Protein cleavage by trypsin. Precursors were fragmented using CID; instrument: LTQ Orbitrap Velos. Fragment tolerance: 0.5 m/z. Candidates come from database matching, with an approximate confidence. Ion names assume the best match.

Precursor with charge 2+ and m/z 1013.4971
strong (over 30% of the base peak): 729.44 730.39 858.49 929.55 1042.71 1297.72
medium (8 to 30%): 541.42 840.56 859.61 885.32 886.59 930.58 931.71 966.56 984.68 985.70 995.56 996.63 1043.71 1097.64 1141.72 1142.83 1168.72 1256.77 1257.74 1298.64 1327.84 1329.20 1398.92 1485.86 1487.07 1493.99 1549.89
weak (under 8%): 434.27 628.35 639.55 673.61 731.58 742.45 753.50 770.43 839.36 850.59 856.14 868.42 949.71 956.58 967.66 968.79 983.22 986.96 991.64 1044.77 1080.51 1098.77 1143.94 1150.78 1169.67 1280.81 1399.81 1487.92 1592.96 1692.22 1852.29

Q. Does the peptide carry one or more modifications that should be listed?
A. Yes, it is modified: carbamidomethylation on C18.

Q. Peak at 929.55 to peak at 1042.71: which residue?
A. Taking the difference yields 113.16, in agreement with leucine or isoleucine (L/I), residue mass 113.08.

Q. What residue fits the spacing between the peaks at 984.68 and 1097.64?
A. The separation is 112.96, consistent with leucine or isoleucine (L/I) at residue mass 113.08.

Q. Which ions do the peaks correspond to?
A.
y3	434.27
y6	729.44
y7	858.49
y8	929.55
y9	1042.71
y10	1141.72
y11	1256.77
y12	1327.84
y13	1398.92
y14	1485.86
b5	541.42
b6	628.35
b8	770.43
b9	885.32
b10	984.68
b11	1097.64
b12	1168.72
b13	1297.72
b15	1493.99
b16	1592.96
y7-H2O	840.56
b8-NH3	753.50
b9-NH3	868.42
b10-H2O	966.56
b11-NH3	1080.51
b12-H2O	1150.78
b13-NH3	1280.81
a8	742.45
y6 M+1	730.39
y7 M+1	859.61
y8 M+1	930.58
b10-H2O M+1	967.66
b10 M+1	985.70
y9 M+1	1043.71
b11 M+1	1098.77
y10 M+1	1142.83
b12 M+1	1169.67
y11 M+1	1257.74
b13 M+1	1298.64
y13 M+1	1399.81

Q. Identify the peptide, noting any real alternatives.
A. PDVNDSAADVLAEPVVVC(+57.02)R, 0.99

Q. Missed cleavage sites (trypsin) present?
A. None were missed.

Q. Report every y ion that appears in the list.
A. y3, y6, y7, y8, y9, y10, y11, y12, y13 and y14.

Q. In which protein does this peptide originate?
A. Beta-alanyl-CoA:ammonia lyase (MXAN_4385, Q1D465), residues 98 to 116.

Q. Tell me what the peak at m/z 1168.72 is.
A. You are looking at b12 at m/z 1168.72, which corresponds to the first 12 residues (PDVNDSAADVLA), charge 1+.